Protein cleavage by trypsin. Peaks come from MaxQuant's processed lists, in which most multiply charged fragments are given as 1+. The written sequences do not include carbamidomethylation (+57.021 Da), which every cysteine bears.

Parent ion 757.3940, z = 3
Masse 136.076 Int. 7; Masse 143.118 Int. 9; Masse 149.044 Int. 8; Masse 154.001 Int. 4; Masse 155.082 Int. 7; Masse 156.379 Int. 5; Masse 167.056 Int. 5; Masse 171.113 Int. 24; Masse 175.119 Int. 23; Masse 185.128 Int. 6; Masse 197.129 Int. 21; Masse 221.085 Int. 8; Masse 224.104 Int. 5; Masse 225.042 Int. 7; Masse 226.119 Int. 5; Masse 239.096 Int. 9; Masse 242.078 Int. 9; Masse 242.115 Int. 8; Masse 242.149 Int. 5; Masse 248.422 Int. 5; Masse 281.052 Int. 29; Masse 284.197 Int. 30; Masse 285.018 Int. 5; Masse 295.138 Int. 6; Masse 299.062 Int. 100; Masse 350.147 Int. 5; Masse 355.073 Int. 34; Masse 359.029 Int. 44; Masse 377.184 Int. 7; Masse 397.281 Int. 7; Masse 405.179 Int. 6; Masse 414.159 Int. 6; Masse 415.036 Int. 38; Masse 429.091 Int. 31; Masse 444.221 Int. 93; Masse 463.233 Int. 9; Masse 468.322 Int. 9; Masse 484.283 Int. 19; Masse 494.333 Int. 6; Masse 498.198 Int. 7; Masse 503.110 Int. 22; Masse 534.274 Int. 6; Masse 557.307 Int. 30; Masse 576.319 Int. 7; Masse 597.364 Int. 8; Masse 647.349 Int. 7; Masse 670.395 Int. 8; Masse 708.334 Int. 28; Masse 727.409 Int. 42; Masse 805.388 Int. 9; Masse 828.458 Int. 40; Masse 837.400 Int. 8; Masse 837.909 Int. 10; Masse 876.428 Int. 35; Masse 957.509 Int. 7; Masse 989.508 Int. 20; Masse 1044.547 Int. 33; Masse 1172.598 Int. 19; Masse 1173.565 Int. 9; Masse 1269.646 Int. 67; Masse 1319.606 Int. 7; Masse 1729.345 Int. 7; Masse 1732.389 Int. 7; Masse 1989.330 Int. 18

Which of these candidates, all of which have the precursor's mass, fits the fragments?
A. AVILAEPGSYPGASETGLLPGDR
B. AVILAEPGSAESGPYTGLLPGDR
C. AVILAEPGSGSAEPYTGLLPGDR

The answer is AVILAEPGSYPGASETGLLPGDR, option A.

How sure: confident
Fragment matches: 136.076 [imm. Y] | 143.118 [a2] | 155.082 [internal PG] | 171.113 [b2] | 175.119 [y1] | 185.128 [internal LA] | 224.104 [internal PGS-H2O] | 226.119 [internal PGA] | 242.115 [internal PGS] | 284.197 [b3] | 397.281 [b4] | 405.179 [internal PGSY] | 444.221 [y4] | 468.322 [b5] | 557.307 [y5] | 597.364 [b6] | 670.395 [y6] | 708.334 [y14-NH3++] | 727.409 [y7] | 828.458 [y8] | 837.400 [y17++] | 957.509 [y9] | 1044.547 [y10] | 1172.598 [y12] | 1269.646 [y13]